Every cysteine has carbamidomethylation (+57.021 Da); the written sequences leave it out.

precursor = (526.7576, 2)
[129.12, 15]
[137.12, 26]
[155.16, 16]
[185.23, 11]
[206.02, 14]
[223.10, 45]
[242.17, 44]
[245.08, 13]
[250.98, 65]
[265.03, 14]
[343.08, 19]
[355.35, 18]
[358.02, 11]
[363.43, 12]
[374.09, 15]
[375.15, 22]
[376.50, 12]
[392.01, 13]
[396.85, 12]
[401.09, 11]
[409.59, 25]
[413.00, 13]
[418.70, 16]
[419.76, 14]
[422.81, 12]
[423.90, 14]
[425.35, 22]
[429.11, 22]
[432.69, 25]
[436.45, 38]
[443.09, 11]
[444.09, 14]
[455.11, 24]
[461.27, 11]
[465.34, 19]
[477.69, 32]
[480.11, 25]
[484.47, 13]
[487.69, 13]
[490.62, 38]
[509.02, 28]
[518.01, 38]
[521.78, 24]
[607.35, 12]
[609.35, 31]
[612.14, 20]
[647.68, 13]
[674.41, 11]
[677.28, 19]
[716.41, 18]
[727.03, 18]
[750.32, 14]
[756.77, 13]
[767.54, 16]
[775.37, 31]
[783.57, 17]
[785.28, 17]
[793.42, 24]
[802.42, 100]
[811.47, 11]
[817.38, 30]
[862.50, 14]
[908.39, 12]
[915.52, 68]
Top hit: HLNDETTSK[+8.0142], confident, 99%
Modifications: a heavy SILAC label on K9
Theoretical neutral mass: 1051.5026 Da
Precursor mass error: -1.8 ppm
Organism: Homo sapiens
Measured neutral mass: 1051.501 Da
Peak identities:
- y1+, 155.16
- y2+, 242.17
- y3+, 343.08
- y4+, 444.09
- y7+, 802.42
- y8+, 915.52
- b2+, 250.98
- b4+, 480.11
- b5+, 609.35
- b7+, 811.47
- y1-H2O+, 137.12
- b7-H2O+, 793.42
- a2+, 223.10
- parent-H2O++, 518.01

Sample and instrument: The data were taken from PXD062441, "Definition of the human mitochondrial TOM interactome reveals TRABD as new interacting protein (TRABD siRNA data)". The sample material stems from Homo sapiens. Sample conditions: strain: HEK293 Flp-In T-REx; material: whole cell lysate; medium: SILAC DMEM high glucose with 10% dialyzed FBS; time: 72 h after siRNA transfection; silac mix: TRABD siRNA versus non-targeting siRNA. Enzyme used for proteolysis: trypsin. The spectra come from Orbitrap Ascend, and fragmentation was by HCD. Fragment tolerance: 0.5 m/z.